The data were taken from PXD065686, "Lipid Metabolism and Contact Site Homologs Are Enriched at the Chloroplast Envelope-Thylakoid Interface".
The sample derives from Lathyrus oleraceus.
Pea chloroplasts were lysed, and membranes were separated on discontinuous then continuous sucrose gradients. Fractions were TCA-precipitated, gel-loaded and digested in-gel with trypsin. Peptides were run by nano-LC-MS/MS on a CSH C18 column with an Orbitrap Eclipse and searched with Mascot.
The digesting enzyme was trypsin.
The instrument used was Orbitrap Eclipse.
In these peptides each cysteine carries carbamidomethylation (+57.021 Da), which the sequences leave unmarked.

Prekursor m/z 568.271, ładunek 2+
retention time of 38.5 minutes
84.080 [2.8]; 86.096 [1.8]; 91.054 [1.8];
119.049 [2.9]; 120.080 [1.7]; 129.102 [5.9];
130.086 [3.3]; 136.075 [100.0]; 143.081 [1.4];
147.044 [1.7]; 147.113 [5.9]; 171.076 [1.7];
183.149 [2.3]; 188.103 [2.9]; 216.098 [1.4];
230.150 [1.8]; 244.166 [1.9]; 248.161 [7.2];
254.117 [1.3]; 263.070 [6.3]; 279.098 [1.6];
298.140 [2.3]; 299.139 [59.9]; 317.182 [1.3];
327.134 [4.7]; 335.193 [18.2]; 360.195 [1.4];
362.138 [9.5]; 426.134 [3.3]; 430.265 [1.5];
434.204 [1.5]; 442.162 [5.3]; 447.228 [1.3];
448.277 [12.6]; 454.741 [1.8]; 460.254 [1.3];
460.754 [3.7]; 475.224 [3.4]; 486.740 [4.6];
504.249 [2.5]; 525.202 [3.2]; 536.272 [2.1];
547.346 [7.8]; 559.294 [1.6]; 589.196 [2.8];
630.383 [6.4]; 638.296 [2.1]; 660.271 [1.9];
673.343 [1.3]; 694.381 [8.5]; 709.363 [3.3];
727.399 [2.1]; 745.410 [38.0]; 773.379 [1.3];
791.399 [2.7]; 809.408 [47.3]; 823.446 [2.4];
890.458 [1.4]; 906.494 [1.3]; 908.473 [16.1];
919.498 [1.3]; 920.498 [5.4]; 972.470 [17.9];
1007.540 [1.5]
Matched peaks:
imm Y: 136.075
a2: 299.139
y7: 809.408
y7-CH4SO: 745.410
y3: 335.193
y8: 972.470
y8-CH4SO: 908.473
y4: 448.277
int. DM(ox)V: 362.138
y6: 694.381
y5: 547.346
y2: 248.161
y6-CH4SO: 630.383
int. DM(ox): 263.070
y1-H2O: 129.102
y1: 147.113
b3: 442.162
b2: 327.134
y8^2: 486.740
int. DM(ox)VL: 475.224
int. YDM(ox): 426.134
y1-NH3: 130.086
b4-CH4SO: 525.202
b4: 589.196
imm K-NH3: 84.080
y7-H2O: 791.399
p-CH4SO^2: 536.272
imm L/I: 86.096
y8-CH4SO^2: 454.741
y2-H2O: 230.150
int. YD: 279.098
y4-H2O: 430.265
int. M(ox)VL: 360.195
y3-H2O: 317.182
int. M(ox)VLS: 447.228
Match: YYDM(ox)VLSTK, confident, 99%
Modified residues: oxidation on M4 | Chemical formula: C51H78N10O17S | Protein match: Photosynthetic NDH subunit of subcomplex B 1 (KIW84_076945, A0A9D4VZ51) | Location: 204-212 | Neutral mass: 1134.527 Da | Stretches of unproven order: none